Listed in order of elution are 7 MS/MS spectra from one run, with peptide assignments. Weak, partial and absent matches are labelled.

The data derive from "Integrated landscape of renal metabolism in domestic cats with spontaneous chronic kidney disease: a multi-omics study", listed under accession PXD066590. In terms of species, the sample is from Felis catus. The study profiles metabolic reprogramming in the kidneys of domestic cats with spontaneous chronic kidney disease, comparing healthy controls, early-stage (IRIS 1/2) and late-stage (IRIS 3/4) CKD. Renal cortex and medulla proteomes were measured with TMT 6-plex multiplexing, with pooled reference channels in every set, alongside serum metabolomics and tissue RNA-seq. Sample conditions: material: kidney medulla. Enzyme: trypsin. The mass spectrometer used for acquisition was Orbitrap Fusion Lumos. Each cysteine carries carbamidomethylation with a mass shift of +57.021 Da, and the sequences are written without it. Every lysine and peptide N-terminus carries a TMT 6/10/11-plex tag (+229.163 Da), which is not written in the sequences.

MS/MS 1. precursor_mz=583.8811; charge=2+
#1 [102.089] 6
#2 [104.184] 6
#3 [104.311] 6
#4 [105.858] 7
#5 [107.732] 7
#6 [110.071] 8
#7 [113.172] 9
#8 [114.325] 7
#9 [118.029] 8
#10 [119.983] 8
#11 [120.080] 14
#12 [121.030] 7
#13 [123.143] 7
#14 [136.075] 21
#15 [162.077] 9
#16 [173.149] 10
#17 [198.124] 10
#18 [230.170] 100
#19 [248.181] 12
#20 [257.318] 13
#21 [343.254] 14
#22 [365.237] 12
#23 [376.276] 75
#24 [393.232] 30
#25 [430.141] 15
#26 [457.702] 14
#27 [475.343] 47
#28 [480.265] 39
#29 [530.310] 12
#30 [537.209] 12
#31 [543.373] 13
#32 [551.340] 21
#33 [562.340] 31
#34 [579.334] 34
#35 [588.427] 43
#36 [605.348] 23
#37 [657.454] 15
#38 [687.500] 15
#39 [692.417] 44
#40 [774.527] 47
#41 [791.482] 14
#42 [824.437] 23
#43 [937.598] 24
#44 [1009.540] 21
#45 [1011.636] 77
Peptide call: none found

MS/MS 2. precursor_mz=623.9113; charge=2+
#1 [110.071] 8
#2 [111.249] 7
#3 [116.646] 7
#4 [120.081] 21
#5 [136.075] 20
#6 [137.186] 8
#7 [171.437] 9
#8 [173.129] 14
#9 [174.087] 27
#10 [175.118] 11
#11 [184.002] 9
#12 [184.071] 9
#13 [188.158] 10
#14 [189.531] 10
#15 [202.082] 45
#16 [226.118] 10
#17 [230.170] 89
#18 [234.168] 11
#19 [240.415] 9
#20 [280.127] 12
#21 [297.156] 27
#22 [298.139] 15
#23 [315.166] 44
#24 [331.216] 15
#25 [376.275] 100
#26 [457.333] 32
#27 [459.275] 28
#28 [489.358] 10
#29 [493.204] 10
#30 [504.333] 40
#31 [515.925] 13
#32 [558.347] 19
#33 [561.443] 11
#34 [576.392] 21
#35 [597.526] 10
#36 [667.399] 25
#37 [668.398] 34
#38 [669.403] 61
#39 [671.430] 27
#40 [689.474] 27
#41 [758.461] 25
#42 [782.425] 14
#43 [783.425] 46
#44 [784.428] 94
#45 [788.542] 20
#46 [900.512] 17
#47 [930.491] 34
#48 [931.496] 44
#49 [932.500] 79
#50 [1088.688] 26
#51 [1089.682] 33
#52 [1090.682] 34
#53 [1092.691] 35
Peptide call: TQVLSIK (prob. 90%)
Annotated peaks:
376.275	y1+
230.170	whole tag
459.275	b2+
689.474	y4+
671.430	b4+
758.461	b5+
576.392	y3+
788.542	y5+
558.347	b3+
331.216	b1+
489.358	y2+

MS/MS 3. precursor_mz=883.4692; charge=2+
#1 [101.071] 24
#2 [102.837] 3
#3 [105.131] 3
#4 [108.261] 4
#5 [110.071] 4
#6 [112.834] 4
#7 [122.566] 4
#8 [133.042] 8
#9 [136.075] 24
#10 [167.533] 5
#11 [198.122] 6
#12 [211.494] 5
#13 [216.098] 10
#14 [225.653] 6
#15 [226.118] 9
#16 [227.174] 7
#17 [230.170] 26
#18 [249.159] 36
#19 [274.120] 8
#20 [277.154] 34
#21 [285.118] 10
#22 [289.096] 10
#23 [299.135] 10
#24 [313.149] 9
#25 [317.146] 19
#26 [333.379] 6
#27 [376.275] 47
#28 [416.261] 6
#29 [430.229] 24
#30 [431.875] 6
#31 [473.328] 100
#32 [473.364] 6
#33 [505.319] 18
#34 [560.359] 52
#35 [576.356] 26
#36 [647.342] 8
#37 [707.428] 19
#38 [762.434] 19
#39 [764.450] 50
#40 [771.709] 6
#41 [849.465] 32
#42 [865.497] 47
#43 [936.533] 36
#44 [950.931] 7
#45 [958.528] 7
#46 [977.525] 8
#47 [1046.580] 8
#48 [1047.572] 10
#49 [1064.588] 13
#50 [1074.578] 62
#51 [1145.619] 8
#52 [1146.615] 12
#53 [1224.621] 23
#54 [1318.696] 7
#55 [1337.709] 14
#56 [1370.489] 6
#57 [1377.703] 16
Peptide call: no peptide assigned

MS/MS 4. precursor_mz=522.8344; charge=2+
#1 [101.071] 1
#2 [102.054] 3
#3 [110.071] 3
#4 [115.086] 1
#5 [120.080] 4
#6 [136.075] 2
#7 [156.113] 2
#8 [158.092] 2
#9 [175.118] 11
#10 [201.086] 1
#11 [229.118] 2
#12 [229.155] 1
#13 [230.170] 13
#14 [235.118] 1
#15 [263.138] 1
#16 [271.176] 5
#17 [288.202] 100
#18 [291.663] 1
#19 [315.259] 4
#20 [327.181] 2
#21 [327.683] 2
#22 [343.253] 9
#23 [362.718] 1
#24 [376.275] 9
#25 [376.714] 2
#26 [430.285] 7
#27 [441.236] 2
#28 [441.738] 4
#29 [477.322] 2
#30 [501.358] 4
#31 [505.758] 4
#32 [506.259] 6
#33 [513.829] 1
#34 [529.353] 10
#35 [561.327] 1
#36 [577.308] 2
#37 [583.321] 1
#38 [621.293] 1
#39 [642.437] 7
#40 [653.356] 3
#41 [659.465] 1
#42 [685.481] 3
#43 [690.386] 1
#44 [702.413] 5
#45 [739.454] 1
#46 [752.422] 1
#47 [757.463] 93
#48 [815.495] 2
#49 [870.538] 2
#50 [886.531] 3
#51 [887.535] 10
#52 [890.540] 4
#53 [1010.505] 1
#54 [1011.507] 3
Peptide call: LSVLDLR (prob. 80%)
Annotated peaks:
288.202	y2+
757.463	b5+
230.170	whole tag
175.118	y1+
529.353	b3+
343.253	b1+
430.285	b2+
642.437	b4+
271.176	y2-NH3+
702.413	y6+
315.259	a1+
501.358	a3+
158.092	y1-NH3+
229.118	LD internal
739.454	b5-H2O+
513.829	parent-H2O++

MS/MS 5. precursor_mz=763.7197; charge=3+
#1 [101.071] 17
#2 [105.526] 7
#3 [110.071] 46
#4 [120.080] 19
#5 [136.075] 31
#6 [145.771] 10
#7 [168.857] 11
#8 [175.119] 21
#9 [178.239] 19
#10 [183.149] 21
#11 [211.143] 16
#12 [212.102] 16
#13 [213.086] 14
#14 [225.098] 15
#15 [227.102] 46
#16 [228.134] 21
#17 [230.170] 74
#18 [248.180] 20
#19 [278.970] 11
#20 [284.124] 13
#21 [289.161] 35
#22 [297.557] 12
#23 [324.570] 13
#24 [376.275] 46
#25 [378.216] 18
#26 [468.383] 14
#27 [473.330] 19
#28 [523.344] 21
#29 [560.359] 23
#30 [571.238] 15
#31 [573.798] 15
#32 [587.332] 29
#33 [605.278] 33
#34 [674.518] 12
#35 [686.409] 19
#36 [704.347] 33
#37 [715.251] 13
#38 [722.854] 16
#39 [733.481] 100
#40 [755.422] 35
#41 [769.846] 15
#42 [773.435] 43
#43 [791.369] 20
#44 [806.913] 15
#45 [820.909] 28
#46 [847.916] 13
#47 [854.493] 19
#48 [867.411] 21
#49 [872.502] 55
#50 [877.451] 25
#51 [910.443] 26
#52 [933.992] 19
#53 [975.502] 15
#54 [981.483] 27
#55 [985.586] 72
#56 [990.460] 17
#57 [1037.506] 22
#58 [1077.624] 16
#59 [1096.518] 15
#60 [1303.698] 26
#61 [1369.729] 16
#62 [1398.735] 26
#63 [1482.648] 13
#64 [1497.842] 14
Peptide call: MEDVYQTLVAHGQALDGGR (prob. 80%)
Annotated peaks:
230.170	whole tag
110.071	H immonium
289.161	y3+
704.347	b4+
605.278	b3+
136.075	Y immonium
981.483	y10+
910.443	y9+
867.411	b5+
175.119	y1+
101.071	Q immonium
1096.518	b7+
Apparently also in the isolation window: QTQVSVLPEGGETPLFK/3 at m/z 763.44, with y1+ 376.275, y2+ 523.344, b3+ 587.332, y4+ 733.481, b5+ 773.435, b6+ 872.502, b7+ 985.586, y10+ 1303.698

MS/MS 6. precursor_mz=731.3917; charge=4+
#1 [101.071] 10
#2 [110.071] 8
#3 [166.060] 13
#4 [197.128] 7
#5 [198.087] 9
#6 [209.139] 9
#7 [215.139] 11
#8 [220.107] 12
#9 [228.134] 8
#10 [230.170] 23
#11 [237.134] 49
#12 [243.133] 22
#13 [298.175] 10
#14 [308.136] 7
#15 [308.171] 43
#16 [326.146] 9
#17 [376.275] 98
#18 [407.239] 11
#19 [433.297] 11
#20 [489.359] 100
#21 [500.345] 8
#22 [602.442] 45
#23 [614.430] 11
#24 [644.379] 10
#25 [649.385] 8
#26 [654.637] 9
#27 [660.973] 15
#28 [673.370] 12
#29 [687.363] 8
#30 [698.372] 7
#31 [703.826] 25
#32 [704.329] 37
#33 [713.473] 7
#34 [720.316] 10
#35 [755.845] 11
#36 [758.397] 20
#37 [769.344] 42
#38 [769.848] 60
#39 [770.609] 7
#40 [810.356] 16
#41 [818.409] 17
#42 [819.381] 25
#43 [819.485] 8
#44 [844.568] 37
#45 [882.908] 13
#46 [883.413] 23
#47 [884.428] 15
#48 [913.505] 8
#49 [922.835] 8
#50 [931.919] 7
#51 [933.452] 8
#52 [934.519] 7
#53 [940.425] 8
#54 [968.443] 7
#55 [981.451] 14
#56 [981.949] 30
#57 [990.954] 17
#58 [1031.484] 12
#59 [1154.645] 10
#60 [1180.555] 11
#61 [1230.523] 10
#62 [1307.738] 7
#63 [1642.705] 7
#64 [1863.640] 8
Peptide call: none found

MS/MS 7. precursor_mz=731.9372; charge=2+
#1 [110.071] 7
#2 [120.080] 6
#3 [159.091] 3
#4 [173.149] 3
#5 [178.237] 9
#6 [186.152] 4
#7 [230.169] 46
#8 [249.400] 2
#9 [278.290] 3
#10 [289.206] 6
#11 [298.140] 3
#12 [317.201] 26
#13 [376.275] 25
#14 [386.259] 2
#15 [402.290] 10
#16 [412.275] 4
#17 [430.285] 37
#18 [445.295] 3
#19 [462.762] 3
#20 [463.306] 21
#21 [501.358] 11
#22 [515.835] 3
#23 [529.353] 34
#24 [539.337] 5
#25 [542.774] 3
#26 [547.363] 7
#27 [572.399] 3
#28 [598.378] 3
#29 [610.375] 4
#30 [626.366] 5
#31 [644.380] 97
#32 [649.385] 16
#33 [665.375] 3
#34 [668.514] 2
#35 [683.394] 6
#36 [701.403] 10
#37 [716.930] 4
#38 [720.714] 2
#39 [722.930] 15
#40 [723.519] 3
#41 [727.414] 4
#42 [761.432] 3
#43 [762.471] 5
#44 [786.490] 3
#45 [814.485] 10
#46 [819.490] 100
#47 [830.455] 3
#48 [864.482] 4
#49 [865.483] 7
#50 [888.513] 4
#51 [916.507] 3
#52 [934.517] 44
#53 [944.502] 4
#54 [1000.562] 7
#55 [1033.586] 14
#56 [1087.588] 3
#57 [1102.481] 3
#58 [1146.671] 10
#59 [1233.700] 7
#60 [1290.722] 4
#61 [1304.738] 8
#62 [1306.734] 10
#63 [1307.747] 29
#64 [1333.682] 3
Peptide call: SLDREVASK (prob. 65%)
Annotated peaks:
230.169	whole tag
430.285	b2+
317.201	b1+
376.275	y1+
463.306	y2+
722.930	parent-H2O++
1033.586	y7+
402.290	a2+
701.403	b4+
1146.671	y8+
1000.562	b7+
683.394	b4-H2O+
289.206	a1+
412.275	b2-H2O+
445.295	y2-H2O+
830.455	b5+
1087.588	b8+